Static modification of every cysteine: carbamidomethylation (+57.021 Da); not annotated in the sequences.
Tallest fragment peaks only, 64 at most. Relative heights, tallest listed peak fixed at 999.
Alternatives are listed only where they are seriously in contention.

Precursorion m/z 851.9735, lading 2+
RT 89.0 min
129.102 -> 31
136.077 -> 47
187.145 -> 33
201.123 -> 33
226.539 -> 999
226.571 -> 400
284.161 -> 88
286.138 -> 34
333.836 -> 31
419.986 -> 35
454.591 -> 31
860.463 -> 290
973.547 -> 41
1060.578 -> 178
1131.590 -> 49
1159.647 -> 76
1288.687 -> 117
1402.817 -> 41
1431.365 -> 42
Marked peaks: 860.463 (y7) | 1060.578 (y9) | 1288.687 (y11) | 284.161 (b3-18) | 1159.647 (y10) | 973.547 (y8) | 201.123 (b2)
What it could be:
1) LSTIEVSLPSWTITR	highly likely
Precursor mass error: +1.4 ppm | Matched intensity: 32% | Backbone bonds with an ion: 6 of 14 | Protein match: Protein kinase domain-containing protein (FOMPIDRAFT_1151318, S8DRZ7) | Residues: 390-404 | Neutral mass: 1701.932 Da | Order taken from the database: L1-S2, T3-I4, P9-R15

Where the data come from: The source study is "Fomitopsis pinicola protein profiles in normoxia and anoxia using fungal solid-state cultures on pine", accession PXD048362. Species: Fomitopsis pinicola. The enzyme used for digestion was trypsin. Analysis was carried out on Orbitrap Exploris 480.